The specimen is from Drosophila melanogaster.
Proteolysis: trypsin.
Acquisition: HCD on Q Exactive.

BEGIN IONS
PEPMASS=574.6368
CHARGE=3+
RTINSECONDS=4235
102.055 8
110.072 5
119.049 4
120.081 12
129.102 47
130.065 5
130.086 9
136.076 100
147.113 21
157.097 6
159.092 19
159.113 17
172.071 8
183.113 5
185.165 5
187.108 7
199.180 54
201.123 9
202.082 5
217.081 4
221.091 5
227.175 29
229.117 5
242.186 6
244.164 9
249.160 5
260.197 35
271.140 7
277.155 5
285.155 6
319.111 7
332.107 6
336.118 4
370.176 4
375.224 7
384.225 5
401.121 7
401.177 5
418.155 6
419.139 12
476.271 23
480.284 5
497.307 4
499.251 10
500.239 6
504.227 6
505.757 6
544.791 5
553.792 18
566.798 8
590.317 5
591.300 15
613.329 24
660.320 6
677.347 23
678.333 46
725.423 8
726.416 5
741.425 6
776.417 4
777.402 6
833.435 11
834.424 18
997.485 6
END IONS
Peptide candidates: {"LIVGNLDYGVSN[Deamidated]TDIK": "98%"}
Modified residues: deamidation on N12
Molecular formula: C76H124N18O27
Calculated mass: 1720.8883 Da
Error: +0.1 ppm
Bonds covered: 11 of 15
From protein: LD24793p (Ref1, Q9V3E7)
Precursor neutral mass: 1720.889 Da
Order taken from the database: V3-N5, L6-D7
Ion assignments:
  147.113 y1 +K
  260.197 y2 +I
  375.224 y3 +D
  476.271 y4 +T
  591.300 y5 +N[Deamidated]
  678.333 y6 +S
  777.402 y7 +V
  834.424 y8 +G
  997.485 y9 +Y
  499.251 y9²⁺
  227.175 b2 +LI
  497.307 b5 +VGN
  725.423 b7 +LD
  129.102 y1-H2O
  130.086 y1-NH3
  242.186 y2-H2O
  660.320 y6-H2O
  480.284 b5-NH3
  199.180 a2
  157.097 int. VG
  159.113 int. VS-CO
  172.071 int. GN
  187.108 int. VS
  201.123 int. LD-CO
  217.081 int. N[Deamidated]T
  221.091 int. YG
  229.117 int. LD
  271.140 int. VGN
  285.155 int. GNL
  332.107 int. N[Deamidated]TD
  336.118 int. DYG
  384.225 int. IVGN
  419.139 int. SN[Deamidated]TD
  136.076 Y immonium